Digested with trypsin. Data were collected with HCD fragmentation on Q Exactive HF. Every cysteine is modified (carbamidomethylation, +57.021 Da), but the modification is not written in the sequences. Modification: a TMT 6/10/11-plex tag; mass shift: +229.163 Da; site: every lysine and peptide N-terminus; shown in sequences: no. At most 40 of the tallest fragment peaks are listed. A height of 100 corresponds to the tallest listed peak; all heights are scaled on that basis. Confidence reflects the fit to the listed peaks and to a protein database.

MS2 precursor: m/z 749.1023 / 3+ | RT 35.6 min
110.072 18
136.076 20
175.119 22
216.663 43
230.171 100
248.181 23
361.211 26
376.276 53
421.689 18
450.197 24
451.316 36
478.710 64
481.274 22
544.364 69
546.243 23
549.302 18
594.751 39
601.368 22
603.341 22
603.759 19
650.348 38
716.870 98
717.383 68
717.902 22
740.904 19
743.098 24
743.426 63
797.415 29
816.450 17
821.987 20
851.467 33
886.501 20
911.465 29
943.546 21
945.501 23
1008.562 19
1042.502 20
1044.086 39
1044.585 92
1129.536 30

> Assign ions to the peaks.
- whole tag, 230.17
- b1, 361.21
- y1, 376.28
- y4 2+, 451.32
- y3, 544.36
- y7 2+, 601.37
- b3, 603.34
- b4, 717.38
- precursor-H2O 3+, 743.10
- precursor-NH3 3+, 743.43
- b5, 816.45
- y11 2+, 821.99
- b11 2+, 851.47
- y12 2+, 886.50
- b6, 945.50

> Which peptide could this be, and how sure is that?
MLENVEVNGEKPAK (99%)

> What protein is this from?
Peptidyl-prolyl cis-trans isomerase D (Ppid, Q6DGG0), residues 161 to 174; it is shared, with other genes numbering 1.

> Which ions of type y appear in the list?
y1, y3, y4, y7, y11 and y12.

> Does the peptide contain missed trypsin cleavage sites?
Zero missed sites.

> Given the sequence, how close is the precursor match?
Theoretical m/z 749.0992; mass error +4.2 ppm.